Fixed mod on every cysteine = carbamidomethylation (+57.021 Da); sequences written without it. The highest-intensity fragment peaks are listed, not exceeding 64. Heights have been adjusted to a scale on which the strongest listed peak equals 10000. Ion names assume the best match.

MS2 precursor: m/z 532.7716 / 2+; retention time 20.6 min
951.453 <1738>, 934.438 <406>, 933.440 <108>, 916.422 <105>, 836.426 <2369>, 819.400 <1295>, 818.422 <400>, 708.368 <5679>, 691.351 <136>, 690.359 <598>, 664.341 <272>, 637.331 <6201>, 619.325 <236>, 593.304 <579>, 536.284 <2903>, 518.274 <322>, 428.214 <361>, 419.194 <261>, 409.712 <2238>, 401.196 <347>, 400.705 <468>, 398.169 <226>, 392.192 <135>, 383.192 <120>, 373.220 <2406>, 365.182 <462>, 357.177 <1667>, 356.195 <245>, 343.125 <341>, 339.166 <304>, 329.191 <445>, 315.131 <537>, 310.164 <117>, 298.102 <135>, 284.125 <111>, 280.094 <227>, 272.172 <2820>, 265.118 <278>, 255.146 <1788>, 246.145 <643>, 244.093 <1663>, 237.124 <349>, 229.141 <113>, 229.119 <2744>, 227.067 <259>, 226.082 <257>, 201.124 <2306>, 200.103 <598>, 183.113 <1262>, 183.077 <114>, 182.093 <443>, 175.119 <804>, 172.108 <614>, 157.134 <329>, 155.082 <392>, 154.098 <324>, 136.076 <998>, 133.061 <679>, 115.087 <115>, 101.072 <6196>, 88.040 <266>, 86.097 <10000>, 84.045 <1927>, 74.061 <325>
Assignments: 175.119 is y1 | 272.172 is y2 | 373.220 is y3 | 536.284 is y4 | 637.331 is y5 | 708.368 is y6 | 836.426 is y7 | 951.453 is y8 | 229.119 is b2 | 357.177 is b3 | 428.214 is b4 | 255.146 is y2-NH3 | 356.195 is y3-NH3 | 518.274 is y4-H2O | 619.325 is y5-H2O | 310.164 is y5-H2O++ | 690.359 is y6-H2O | 818.422 is y7-H2O | 819.400 is y7-NH3 | 409.712 is y7-H2O++ | 933.440 is y8-H2O | 339.166 is b3-H2O | 201.124 is a2 | 172.108 is int. QA-CO | 200.103 is int. QA | 237.124 is int. TY-CO | 244.093 is int. DQ | 265.118 is int. TY | 315.131 is int. DQA | 74.061 is immonium T | 84.045 is immonium Q-NH3 | 86.097 is immonium L/I | 88.040 is immonium D | 101.072 is immonium Q | 136.076 is immonium Y
Best candidate: LDQATYTPR (confidence 99%)
Modifications: none; Calculated monoisotopic mass: 1063.5298 Da; Error: -1.1 ppm; Intensity explained: 87%; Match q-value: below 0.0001; From protein: Large ribosomal subunit protein uL5 (rplE, A1B039); Residues: 2-10; Taxon: Paracoccus denitrificans; Precursor neutral mass: 1063.529 Da

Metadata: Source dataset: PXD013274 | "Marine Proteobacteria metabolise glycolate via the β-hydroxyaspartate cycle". The sample under study is from Paracoccus denitrificans PD1222. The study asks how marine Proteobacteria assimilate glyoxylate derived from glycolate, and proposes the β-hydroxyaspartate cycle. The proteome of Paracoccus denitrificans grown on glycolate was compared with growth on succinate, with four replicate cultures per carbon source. Proteins were subjected to digestion with trypsin. Data were collected on Q Exactive.